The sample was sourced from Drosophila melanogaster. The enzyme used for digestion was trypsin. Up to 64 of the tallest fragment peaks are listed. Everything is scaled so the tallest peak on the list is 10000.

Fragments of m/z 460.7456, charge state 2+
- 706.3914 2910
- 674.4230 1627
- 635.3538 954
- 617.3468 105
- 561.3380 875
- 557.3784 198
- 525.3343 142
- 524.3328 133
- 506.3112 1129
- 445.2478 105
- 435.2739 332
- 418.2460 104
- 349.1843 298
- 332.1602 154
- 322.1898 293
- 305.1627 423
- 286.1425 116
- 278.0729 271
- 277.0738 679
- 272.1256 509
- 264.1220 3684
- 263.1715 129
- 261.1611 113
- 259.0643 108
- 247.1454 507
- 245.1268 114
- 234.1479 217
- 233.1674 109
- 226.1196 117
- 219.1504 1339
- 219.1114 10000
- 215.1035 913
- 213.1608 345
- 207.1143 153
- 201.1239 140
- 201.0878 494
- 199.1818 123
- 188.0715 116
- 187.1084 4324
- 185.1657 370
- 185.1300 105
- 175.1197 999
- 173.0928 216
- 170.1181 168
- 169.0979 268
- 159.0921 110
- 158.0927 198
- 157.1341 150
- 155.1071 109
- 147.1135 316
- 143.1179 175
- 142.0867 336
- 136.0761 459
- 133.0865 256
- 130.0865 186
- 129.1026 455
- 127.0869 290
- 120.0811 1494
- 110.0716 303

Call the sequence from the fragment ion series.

A precursor at m/z 460.7456 with charge 2+ means a neutral mass of 919.477 Da.

y-ion series, C-terminus onward, starting at 19.018 (water plus a proton):
y1 175.1197: +156.1019 = R
y2 322.1898: +147.0701 = F
y3 435.2739: +113.0841 = L/I
y4 506.3112: +71.0373 = A
y5 635.3538: +129.0426 = E
y6 706.3914: +71.0376 = A
Taking the last y ion from MH+ leaves 214.09 = a gap that could be D + V

b series, N-terminal end first, starting from the mass of a proton (1.007):
b2 215.1035: +214.0962 = a gap that could be D + V
b3 286.1425: +71.0390 = A

So far the sequence reads {214.0962}AEALFR, with masses in place of the unread parts. L is written for L/I.

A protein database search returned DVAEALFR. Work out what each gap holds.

214.0962 = DV (calculated 214.095)
The peptide's calculated mass is 919.476 Da.

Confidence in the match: almost certain
What each peak is: 120.0811 -> immonium F; 158.0927 -> y1-NH3; 175.1197 -> y1; 187.1084 -> a2; 215.1035 -> b2; 272.1256 -> internal-AEA; 286.1425 -> b3; 305.1627 -> y2-NH3; 322.1898 -> y2; 418.2460 -> y3-NH3; 435.2739 -> y3; 506.3112 -> y4; 617.3468 -> y5-H2O; 635.3538 -> y5; 706.3914 -> y6